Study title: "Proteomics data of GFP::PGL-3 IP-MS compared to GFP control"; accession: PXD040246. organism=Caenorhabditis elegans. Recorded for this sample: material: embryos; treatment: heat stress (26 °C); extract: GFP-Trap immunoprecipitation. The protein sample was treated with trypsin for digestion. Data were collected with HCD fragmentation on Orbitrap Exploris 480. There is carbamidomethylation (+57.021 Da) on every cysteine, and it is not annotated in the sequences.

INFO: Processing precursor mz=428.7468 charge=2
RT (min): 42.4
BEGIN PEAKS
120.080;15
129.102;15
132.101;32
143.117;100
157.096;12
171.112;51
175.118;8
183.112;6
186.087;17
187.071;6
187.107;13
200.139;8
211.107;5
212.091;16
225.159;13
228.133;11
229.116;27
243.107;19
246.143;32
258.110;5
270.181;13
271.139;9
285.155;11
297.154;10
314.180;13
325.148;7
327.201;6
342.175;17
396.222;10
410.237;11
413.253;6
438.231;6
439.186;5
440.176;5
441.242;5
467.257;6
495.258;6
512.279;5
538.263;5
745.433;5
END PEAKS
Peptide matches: {"GLVGQGVNL": "high"}
Elemental formula: C37H65N11O12
Monoisotopic mass: 855.4814 Da
Explained intensity: 68%
Backbone bonds with an ion: 6 of 8
Protein: Probable actin-related protein 2/3 complex subunit 3 (arx-5, Q9XWV3)
Protein positions: 175-183
Organism: Caenorhabditis elegans
Measured neutral mass: 855.479 Da
Order not fixed by the main ion series: G1-L2, Q5-G6
Labelled peaks:
143.117	a2
171.112	b2
246.143	y2
132.101	y1
229.116	y2-NH3
243.107	int. GQG
186.087	int. GQ
342.175	int. VGQG
129.102	int. VG-CO
270.181	b3
157.096	int. VG
285.155	int. VGQ
228.133	y2-H2O
271.139	int. GVN
327.201	b4
438.231	b5-NH3
495.258	b6-NH3
512.279	b6